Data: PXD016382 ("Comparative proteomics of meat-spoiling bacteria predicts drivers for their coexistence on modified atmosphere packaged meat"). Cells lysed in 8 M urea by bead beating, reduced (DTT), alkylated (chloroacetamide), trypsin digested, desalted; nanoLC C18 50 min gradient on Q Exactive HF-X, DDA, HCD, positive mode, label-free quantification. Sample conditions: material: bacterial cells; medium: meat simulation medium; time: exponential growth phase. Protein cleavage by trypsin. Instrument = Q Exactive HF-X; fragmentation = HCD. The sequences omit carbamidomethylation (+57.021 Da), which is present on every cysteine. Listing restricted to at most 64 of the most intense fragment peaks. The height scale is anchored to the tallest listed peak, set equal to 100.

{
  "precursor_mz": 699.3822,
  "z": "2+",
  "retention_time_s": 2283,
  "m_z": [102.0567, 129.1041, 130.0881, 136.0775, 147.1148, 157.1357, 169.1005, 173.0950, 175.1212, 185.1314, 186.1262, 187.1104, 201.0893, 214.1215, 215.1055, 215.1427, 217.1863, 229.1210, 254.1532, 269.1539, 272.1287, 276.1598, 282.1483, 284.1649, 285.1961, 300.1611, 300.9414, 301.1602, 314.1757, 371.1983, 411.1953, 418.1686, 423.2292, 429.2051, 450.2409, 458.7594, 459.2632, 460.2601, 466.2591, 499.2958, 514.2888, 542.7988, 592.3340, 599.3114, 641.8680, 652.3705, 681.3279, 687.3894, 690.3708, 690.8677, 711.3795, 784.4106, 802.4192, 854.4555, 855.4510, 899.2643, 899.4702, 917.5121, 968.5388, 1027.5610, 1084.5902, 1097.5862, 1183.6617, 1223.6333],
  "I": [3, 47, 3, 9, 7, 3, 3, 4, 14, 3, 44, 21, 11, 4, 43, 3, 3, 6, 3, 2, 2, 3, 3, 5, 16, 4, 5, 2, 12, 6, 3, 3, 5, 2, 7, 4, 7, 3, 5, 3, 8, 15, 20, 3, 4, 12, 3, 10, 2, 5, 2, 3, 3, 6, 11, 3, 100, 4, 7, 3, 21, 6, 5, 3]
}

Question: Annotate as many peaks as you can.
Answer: {"y1": 175.1212, "internal-GK": 186.1262, "a2": 187.1104, "b2": 215.1055, "internal-ID": 229.1210, "internal-VGK": 285.1961, "b3": 314.1757, "b4": 371.1983, "y8²⁺": 450.2409, "y4": 460.2601, "b5": 499.2958, "y9²⁺": 514.2888, "y10²⁺": 542.7988, "y11²⁺": 592.3340, "y12²⁺": 641.8680, "y6": 687.3894, "prec-H2O²⁺": 690.3708, "prec-NH3²⁺": 690.8677, "b7": 711.3795, "y7-H2O": 784.4106, "y7": 802.4192, "y8": 899.4702, "y9": 1027.5610, "y10": 1084.5902, "y11": 1183.6617, "b12": 1223.6333}

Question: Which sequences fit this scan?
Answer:
* DVVGKPDNLGIDR 99%

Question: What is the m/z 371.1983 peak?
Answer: Peak at m/z 371.1983, assigned b4: the first 4 residues (DVVG), charge 1+.